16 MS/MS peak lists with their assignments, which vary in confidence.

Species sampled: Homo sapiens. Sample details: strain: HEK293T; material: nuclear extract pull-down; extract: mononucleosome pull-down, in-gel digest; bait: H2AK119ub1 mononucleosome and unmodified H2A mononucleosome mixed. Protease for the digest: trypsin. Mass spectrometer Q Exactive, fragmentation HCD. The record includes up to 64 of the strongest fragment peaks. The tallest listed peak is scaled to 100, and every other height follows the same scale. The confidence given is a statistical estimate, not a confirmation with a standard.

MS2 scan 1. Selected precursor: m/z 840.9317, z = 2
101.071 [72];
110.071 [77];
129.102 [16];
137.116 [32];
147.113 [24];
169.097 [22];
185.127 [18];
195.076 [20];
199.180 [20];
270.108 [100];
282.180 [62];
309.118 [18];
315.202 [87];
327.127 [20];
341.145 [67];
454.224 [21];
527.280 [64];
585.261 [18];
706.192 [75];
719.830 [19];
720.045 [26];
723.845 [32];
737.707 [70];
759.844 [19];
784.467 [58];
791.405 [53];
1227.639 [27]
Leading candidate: D[+57.0215]PALNSGVSQKPDPAK [very weak, 25%] or [+57.0215]-DPALNSGVSQKPDPAK [very weak, 15%]
Observed mass: 1679.849 Da
Assigned peaks under the best match: 270.108 -> b(2) | 315.202 -> y(3) | 101.071 -> immonium Q | 341.145 -> b(3) | 527.280 -> y(5) | 282.180 -> internal-PAL | 723.845 -> b(14)-17^2 | 1227.639 -> y(12) | 147.113 -> y(1) | 454.224 -> b(4) | 129.102 -> y(1)-18

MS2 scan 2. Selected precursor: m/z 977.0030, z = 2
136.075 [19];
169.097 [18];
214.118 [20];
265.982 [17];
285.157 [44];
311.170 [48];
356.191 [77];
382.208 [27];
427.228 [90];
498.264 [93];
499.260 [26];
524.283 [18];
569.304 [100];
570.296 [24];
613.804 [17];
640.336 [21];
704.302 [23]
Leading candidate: AAAAAAAAAAAAAAAAGATC[+57.0215]LER[+10.0083] [very weak, 25%]
Observed mass: 1951.991 Da
Assigned peaks: 569.304 -> b(8) | 498.264 -> b(7) | 427.228 -> b(6) | 356.191 -> b(5) | 285.157 -> b(4) | 640.336 -> b(9) | 214.118 -> b(3)

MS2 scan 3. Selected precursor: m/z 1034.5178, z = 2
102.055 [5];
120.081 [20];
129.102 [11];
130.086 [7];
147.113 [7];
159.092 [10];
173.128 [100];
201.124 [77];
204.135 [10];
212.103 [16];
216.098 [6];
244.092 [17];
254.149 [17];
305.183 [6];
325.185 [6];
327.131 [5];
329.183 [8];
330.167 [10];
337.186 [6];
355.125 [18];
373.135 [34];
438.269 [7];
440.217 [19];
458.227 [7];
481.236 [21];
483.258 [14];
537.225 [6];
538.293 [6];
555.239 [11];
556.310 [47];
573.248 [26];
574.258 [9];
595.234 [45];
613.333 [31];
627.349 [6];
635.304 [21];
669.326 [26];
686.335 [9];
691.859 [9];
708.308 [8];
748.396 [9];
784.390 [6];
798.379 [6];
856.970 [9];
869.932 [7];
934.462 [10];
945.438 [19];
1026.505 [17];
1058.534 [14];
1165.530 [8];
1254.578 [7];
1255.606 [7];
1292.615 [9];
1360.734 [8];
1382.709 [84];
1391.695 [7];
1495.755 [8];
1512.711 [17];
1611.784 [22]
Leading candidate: none found
Observed mass: 2067.021 Da

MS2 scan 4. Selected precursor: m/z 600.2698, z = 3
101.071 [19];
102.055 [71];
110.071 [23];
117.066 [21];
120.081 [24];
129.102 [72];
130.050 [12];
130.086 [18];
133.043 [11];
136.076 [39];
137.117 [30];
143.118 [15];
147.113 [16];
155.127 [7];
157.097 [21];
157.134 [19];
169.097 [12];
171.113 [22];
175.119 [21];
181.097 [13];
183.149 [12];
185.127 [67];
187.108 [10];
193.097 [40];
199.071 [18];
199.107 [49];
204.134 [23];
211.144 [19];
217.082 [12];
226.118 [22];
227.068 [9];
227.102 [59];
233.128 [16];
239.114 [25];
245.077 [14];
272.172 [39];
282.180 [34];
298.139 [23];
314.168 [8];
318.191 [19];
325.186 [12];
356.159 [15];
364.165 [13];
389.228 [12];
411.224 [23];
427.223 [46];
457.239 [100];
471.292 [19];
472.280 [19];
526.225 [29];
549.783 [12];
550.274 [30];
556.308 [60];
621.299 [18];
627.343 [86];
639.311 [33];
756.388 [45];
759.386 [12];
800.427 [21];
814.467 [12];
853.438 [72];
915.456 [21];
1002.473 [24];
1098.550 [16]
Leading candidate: LAEDEGDSEPEAVGQSR[+10.0083] [strong, 90%]
PTMs: a heavy SILAC label on R17
Molecular formula: C65[13C]6H113N17[15N]4O33
Matched intensity: 35%
Organism: Homo sapiens
Observed mass: 1797.788 Da
Assigned peaks: 457.239 -> y(4) | 627.343 -> y(6) | 853.438 -> y(8) | 102.055 -> immonium E | 185.127 -> b(2) | 556.308 -> y(5) | 427.223 -> y(8)^2 | 756.388 -> y(7) | 298.139 -> internal-PEA | 101.071 -> immonium Q | 157.134 -> a(2) | 314.168 -> b(3)

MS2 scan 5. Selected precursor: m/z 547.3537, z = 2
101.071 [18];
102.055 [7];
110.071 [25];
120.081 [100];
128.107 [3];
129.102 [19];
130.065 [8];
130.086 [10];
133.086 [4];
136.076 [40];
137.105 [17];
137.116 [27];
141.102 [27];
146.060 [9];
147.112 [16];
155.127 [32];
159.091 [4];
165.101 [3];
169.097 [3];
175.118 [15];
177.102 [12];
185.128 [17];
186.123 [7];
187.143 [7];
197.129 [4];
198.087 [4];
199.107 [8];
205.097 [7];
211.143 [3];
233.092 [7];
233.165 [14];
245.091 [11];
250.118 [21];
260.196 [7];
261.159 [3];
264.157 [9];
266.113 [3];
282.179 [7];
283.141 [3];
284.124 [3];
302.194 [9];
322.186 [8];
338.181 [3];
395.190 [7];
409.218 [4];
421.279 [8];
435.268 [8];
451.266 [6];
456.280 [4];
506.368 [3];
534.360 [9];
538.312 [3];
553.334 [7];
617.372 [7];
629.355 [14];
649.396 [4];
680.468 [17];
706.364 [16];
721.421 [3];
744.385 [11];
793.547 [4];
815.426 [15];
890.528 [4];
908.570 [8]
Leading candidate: [+57.0215]-KDLPPLLLK [very weak, 20%] or K[+57.0215]DLPPLLLK [very weak, 15%]
Observed mass: 1092.693 Da
Assigned peaks under the best match: 129.102 -> y(1)-18 | 680.468 -> y(6) | 147.112 -> y(1) | 130.086 -> y(1)-17 | 908.570 -> y(8) | 186.123 -> b(1) | 260.196 -> y(2) | 793.547 -> y(7) | 283.141 -> b(2)-18 | 284.124 -> b(2)-17 | 721.421 -> b(6)

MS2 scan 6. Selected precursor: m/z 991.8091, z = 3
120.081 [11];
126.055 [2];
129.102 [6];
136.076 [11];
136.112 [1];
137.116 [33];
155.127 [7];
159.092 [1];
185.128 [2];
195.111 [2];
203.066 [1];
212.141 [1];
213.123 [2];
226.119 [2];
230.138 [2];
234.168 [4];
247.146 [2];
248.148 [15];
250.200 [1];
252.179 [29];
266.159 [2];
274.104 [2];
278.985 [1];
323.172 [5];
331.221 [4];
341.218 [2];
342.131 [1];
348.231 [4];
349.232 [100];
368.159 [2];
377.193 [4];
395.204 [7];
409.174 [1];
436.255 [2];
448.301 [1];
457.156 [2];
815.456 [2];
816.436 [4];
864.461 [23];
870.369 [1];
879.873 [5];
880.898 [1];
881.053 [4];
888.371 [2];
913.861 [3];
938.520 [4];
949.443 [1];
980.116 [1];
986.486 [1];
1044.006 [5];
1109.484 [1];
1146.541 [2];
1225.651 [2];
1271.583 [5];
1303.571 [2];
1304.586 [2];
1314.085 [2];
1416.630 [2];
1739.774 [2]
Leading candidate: EK[+8.0142]ENGFSSPPQIK[+8.0142]DEPEDDGYFVPPK[+8.0142] [strong, 90%]
PTMs: a heavy SILAC label on K2, a heavy SILAC label on K13 and a heavy SILAC label on K26
Molecular formula: C114[13C]18H193N25[15N]6O46
Matched intensity: 73%
Organism: Homo sapiens
Observed mass: 2972.405 Da
Assigned peaks: 349.232 -> y(3) | 137.116 -> y(1)-18 | 252.179 -> y(2) | 248.148 -> b(2)-18 | 120.081 -> immonium F | 136.076 -> immonium Y | 155.127 -> y(1) | 395.204 -> b(3) | 1044.006 -> y(18)^2 | 323.172 -> internal-PPQ | 331.221 -> y(3)-18 | 234.168 -> y(2)-18 | 377.193 -> b(3)-18 | 436.255 -> internal-PPQI | 266.159 -> b(2) | 1304.586 -> b(23)-17^2 | 457.156 -> internal-PEDD | 815.456 -> y(7) | 247.146 -> internal-FV | 226.119 -> internal-PQ | 368.159 -> internal-GYF | 195.111 -> internal-PP | 986.486 -> y(17)-18^2 | 870.369 -> b(8)-17 | 448.301 -> y(4) | 250.200 -> internal-IK[+8.0142] | 342.131 -> internal-DEP

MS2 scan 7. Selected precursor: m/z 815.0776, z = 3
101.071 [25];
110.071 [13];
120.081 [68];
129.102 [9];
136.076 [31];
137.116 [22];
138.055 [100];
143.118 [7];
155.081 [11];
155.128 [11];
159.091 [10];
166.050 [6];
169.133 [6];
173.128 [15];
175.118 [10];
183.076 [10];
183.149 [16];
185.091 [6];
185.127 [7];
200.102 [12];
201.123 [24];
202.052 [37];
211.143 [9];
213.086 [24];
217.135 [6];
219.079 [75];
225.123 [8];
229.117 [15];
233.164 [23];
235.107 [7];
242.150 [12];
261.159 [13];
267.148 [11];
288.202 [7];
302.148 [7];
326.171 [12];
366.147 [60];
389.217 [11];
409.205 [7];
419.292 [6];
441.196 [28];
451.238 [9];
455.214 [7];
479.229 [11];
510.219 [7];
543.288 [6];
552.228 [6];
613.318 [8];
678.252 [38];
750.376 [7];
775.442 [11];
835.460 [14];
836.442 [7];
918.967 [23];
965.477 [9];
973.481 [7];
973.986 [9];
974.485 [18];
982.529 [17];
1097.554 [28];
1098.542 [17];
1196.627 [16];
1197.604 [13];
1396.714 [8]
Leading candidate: AM[+15.9949]FLQPDLDSLVDFSTNNQK[+8.0142]K[+8.0142] [very strong, 99%]
PTMs: oxidation on M2, a heavy SILAC label on K20 and a heavy SILAC label on K21
Molecular formula: C94[13C]12H167N23[15N]4O36S
Matched intensity: 45%
Organism: Homo sapiens
Observed mass: 2442.211 Da
Assigned peaks: 219.079 -> b(2) | 120.081 -> immonium F | 366.147 -> b(3) | 441.196 -> internal-PDLD | 1097.554 -> y(9) | 101.071 -> immonium Q | 918.967 -> y(16)^2 | 137.116 -> y(1)-18 | 974.485 -> y(17)-17^2 | 982.529 -> y(8) | 1196.627 -> y(10) | 835.460 -> y(7) | 326.171 -> internal-PDL | 479.229 -> b(4) | 389.217 -> internal-FLQ | 155.128 -> y(1) | 155.081 -> b(2)-64 | 973.986 -> y(17)-18^2 | 451.238 -> a(4) | 302.148 -> b(3)-64 | 543.288 -> b(5)-64 | 419.292 -> y(3)

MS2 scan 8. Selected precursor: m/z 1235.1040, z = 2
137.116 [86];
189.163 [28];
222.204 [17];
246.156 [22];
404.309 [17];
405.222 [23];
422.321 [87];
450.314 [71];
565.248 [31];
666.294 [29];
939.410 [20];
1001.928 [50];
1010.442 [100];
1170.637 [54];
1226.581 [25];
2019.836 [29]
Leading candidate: K[+8.0142]ITVPGNFQGHSGAQC[+57.0215]ITC[+57.0215]SYK[+8.0142] [weak, 60%]
Observed mass: 2468.193 Da
Assigned peaks: 1010.442 -> y(18)^2 | 422.321 -> a(4) | 137.116 -> y(1)-18 | 450.314 -> b(4) | 1001.928 -> y(18)-17^2 | 565.248 -> y(4) | 666.294 -> y(5) | 1226.581 -> prec-17^2 | 405.222 -> y(3) | 939.410 -> y(7) | 222.204 -> a(2)

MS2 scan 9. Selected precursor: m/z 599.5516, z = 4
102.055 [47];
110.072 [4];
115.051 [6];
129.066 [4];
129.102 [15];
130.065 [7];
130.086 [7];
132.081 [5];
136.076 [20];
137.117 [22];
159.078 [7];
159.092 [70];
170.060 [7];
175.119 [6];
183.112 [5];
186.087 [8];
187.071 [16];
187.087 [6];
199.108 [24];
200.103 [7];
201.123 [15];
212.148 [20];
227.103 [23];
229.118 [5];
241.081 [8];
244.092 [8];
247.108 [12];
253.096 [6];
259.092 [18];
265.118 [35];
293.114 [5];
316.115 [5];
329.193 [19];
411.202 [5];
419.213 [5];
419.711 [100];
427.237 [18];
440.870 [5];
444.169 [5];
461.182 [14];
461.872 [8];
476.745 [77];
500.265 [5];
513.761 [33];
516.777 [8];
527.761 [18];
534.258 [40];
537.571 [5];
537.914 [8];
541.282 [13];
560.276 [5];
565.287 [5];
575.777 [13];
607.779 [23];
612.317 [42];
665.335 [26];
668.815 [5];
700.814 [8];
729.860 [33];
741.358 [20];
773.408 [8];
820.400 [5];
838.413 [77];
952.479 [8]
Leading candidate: K[+8.0142]K[+8.0142]GQEADLEAGGEEVPEANGSAGK[+8.0142] [strong, 90%]
PTMs: a heavy SILAC label on K1, a heavy SILAC label on K2 and a heavy SILAC label on K24
Molecular formula: C79[13C]18H159N23[15N]6O40
Matched intensity: 41%
Organism: Homo sapiens
Observed mass: 2394.177 Da
Assigned peaks: 419.711 -> y(9)^2 | 838.413 -> y(9) | 102.055 -> immonium E | 612.317 -> y(7) | 729.860 -> b(14)^2 | 665.335 -> b(13)^2 | 137.117 -> b(2)^2 | 212.148 -> y(2) | 741.358 -> y(8) | 427.237 -> y(5) | 541.282 -> y(6) | 244.092 -> internal-GGE | 773.408 -> b(7) | 186.087 -> internal-AGG | 820.400 -> y(9)-18 | 444.169 -> internal-QEAD | 316.115 -> internal-EAD | 411.202 -> y(9)-17^2

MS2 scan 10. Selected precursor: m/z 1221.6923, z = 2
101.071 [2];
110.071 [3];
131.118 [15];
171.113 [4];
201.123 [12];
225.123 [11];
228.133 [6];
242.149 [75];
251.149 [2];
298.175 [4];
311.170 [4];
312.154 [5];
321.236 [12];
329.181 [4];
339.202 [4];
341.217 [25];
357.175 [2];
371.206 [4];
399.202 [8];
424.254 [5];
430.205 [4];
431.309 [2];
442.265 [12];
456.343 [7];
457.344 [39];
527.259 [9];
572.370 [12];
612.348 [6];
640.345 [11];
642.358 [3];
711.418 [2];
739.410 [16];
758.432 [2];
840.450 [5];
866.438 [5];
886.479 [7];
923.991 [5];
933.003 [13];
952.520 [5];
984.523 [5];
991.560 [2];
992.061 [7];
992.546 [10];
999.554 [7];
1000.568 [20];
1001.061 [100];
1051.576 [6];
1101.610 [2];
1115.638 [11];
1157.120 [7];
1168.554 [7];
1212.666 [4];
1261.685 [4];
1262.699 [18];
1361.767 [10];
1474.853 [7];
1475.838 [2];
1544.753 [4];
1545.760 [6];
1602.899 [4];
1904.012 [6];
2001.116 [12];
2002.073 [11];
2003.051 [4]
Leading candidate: IQVTPPGFQLVFLPFADDK[+8.0142]R[+10.0083]K[+8.0142] [very strong, 99%]
PTMs: a heavy SILAC label on K19, a heavy SILAC label on R20 and a heavy SILAC label on K21
Molecular formula: C97[13C]18H178N20[15N]8O29
Matched intensity: 71%
Organism: Homo sapiens
Observed mass: 2441.370 Da
Assigned peaks: 1001.061 -> y(17)^2 | 242.149 -> b(2) | 457.344 -> y(3) | 341.217 -> b(3) | 1262.699 -> y(10) | 572.370 -> y(4) | 321.236 -> y(2) | 442.265 -> b(4) | 2001.116 -> y(17) | 201.123 -> internal-VT | 640.345 -> internal-PPGFQL | 1115.638 -> y(9) | 225.123 -> b(2)-17 | 992.546 -> y(17)-17^2 | 1361.767 -> y(11) | 527.259 -> internal-PPGFQ | 399.202 -> internal-PPGF | 992.061 -> y(17)-18^2 | 1474.853 -> y(12) | 1051.576 -> y(18)^2 | 228.133 -> internal-QV | 840.450 -> b(8) | 424.254 -> b(4)-18 | 952.520 -> y(16)^2 | 311.170 -> internal-QVT-18 | 1212.666 -> prec-18^2 | 298.175 -> internal-VTP | 329.181 -> internal-QVT | 430.205 -> internal-PGFQ | 1602.899 -> y(13) | 642.358 -> internal-PGFQLV | 758.432 -> y(6) | 101.071 -> immonium Q

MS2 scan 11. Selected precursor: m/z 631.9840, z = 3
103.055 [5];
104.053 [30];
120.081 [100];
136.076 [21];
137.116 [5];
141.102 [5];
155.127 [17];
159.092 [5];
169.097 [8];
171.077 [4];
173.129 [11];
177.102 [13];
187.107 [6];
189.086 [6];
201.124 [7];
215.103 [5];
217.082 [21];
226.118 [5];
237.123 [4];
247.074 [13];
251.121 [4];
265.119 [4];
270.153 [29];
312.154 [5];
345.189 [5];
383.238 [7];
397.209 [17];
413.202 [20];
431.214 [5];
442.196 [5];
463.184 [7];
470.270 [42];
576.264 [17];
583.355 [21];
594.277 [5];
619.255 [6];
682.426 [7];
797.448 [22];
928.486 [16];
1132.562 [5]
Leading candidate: TDITYPAGFMDVISIDK[+8.0142] [very strong, 99%]
PTMs: a heavy SILAC label on K17
Molecular formula: C79[13C]6H132N16[15N]2O28S
Matched intensity: 87%
Organism: Homo sapiens
Observed mass: 1892.930 Da
Assigned peaks: 120.081 -> immonium F | 470.270 -> y(4) | 104.053 -> immonium M | 270.153 -> y(2) | 797.448 -> y(7) | 583.355 -> y(5) | 136.076 -> immonium Y | 217.082 -> b(2) | 413.202 -> b(4)-18 | 576.264 -> b(5)-18 | 155.127 -> y(1) | 928.486 -> y(8) | 247.074 -> internal-MD | 173.129 -> internal-IS-28 | 169.097 -> internal-PA | 201.124 -> internal-IS | 383.238 -> y(3) | 682.426 -> y(6) | 189.086 -> a(2) | 619.255 -> internal-PAGFMD | 187.107 -> internal-DV-28 | 215.103 -> internal-DV | 594.277 -> b(5) | 141.102 -> internal-PA-28 | 226.118 -> internal-PAG | 312.154 -> b(3)-18 | 137.116 -> y(1)-18 | 431.214 -> b(4) | 237.123 -> internal-TY-28 | 265.119 -> internal-TY

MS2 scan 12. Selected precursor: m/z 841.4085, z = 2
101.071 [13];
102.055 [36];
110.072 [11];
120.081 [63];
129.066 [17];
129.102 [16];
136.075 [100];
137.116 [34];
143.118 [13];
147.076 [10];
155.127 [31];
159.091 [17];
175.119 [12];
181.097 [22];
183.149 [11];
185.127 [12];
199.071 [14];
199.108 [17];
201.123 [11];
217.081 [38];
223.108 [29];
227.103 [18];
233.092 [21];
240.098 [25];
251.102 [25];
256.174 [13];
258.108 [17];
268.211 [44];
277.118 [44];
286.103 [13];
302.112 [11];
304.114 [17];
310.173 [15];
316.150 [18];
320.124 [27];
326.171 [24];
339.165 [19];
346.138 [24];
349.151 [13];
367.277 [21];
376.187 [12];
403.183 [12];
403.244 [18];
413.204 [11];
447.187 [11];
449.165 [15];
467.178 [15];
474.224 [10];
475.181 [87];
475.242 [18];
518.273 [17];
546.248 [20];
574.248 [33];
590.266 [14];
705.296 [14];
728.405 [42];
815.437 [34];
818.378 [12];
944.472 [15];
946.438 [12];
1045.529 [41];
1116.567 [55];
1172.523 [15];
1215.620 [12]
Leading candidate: YSSEVATESPLDFTK[+8.0142] [very strong, 99%]
PTMs: a heavy SILAC label on K15
Molecular formula: C68[13C]6H112N14[15N]2O28
Matched intensity: 50%
Organism: Homo sapiens
Observed mass: 1680.802 Da
Assigned peaks: 136.075 -> immonium Y | 120.081 -> immonium F | 1116.567 -> y(10) | 728.405 -> y(6) | 1045.529 -> y(9) | 102.055 -> immonium E | 137.116 -> y(1)-18 | 815.437 -> y(7) | 155.127 -> y(1) | 223.108 -> a(2) | 320.124 -> b(3)-18 | 251.102 -> b(2) | 326.171 -> internal-PLD | 233.092 -> b(2)-18 | 316.150 -> internal-SEV | 403.244 -> y(3) | 304.114 -> internal-SSE | 518.273 -> y(4) | 944.472 -> y(8) | 449.165 -> b(4)-18 | 467.178 -> b(4) | 286.103 -> internal-SSE-18 | 256.174 -> y(2) | 376.187 -> internal-LDF | 403.183 -> internal-SSEV | 413.204 -> internal-SPLD

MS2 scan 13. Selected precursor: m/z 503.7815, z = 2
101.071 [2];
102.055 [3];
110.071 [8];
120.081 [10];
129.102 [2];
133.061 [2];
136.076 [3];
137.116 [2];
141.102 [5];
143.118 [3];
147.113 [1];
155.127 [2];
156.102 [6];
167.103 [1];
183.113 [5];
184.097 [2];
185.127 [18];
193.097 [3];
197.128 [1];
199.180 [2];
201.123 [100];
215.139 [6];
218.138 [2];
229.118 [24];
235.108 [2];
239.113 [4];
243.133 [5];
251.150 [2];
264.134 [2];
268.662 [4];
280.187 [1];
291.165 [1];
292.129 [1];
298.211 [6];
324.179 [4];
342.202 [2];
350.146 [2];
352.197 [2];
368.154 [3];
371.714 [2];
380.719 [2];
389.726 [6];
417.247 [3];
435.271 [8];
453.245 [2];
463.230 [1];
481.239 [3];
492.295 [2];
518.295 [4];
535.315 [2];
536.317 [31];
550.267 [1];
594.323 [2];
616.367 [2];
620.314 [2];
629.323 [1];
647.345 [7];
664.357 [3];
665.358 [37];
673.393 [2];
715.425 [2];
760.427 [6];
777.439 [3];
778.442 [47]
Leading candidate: DILETHLR[+10.0083] [very strong, 99%]
PTMs: a heavy SILAC label on R8
Molecular formula: C37[13C]6H73N9[15N]4O14
Matched intensity: 78%
Organism: Homo sapiens
Observed mass: 1005.548 Da
Assigned peaks: 201.123 -> a(2) | 778.442 -> y(6) | 665.358 -> y(5) | 536.317 -> y(4) | 229.118 -> b(2) | 185.127 -> y(1) | 110.071 -> immonium H | 435.271 -> y(3) | 647.345 -> y(5)-18 | 215.139 -> internal-LE-28 | 298.211 -> y(2) | 389.726 -> y(6)^2 | 760.427 -> y(6)-18 | 243.133 -> internal-LE | 239.113 -> internal-TH | 268.662 -> y(4)^2 | 324.179 -> y(5)-18^2 | 481.239 -> internal-LETH | 102.055 -> immonium E | 368.154 -> internal-ETH | 350.146 -> internal-ETH-18 | 342.202 -> b(3) | 352.197 -> internal-THL | 380.719 -> y(6)-18^2 | 251.150 -> internal-HL

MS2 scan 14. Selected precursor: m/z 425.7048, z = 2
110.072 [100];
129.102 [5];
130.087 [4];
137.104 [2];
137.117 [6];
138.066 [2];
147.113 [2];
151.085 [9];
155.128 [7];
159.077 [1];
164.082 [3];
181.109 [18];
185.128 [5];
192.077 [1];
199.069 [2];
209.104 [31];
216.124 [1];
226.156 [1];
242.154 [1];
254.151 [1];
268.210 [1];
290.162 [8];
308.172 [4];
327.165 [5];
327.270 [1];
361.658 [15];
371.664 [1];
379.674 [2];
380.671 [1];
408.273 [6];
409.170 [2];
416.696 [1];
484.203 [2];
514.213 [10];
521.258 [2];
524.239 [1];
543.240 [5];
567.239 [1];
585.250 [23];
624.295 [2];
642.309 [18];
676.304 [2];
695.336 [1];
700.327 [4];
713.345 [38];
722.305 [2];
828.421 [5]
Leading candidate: no reliable match
Observed mass: 849.395 Da

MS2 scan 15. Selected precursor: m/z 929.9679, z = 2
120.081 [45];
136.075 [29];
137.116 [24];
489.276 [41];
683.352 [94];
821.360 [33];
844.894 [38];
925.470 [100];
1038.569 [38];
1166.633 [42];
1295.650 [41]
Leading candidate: FSSELEQIELH[+57.0215]NSIR [weak, 40%]
Observed mass: 1857.921 Da
Assigned peaks: 925.470 -> y(7) | 683.352 -> y(5) | 120.081 -> immonium F | 1166.633 -> y(9) | 489.276 -> y(4) | 1295.650 -> y(10) | 1038.569 -> y(8) | 821.360 -> b(7)

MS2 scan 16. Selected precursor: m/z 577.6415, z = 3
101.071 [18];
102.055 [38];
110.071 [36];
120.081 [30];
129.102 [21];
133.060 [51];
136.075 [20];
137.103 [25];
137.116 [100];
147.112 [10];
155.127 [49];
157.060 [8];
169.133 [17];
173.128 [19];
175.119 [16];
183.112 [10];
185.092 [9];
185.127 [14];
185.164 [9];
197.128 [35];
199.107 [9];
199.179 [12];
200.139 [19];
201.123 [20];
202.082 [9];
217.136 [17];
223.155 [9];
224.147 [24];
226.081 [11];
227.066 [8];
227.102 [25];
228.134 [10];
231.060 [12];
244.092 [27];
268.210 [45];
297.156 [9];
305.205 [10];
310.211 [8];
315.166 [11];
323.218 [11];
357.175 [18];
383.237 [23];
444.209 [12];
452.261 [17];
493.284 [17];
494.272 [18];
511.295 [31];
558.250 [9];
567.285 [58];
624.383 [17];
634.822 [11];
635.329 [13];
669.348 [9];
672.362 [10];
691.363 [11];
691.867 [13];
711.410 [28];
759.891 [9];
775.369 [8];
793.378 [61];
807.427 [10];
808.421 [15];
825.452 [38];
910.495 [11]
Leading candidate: SK[+8.0142]VEDPEINSIQDIK[+8.0142] [very strong, 99%]
PTMs: a heavy SILAC label on K2 and a heavy SILAC label on K15
Molecular formula: C61[13C]12H123N15[15N]4O28
Matched intensity: 52%
Organism: Homo sapiens
Observed mass: 1729.903 Da
Assigned peaks: 137.116 -> y(1)-18 | 793.378 -> b(7) | 567.285 -> b(5) | 155.127 -> y(1) | 268.210 -> y(2) | 102.055 -> immonium E | 825.452 -> y(7) | 511.295 -> y(4) | 711.410 -> y(6) | 224.147 -> b(2) | 383.237 -> y(3) | 357.175 -> internal-EIN | 101.071 -> immonium Q | 494.272 -> y(4)-17 | 493.284 -> y(4)-18 | 624.383 -> y(5) | 452.261 -> b(4) | 808.421 -> y(7)-17 | 444.209 -> internal-EINS | 323.218 -> b(3) | 315.166 -> internal-INS | 305.205 -> b(3)-18 | 297.156 -> internal-INS-18 | 775.369 -> b(7)-18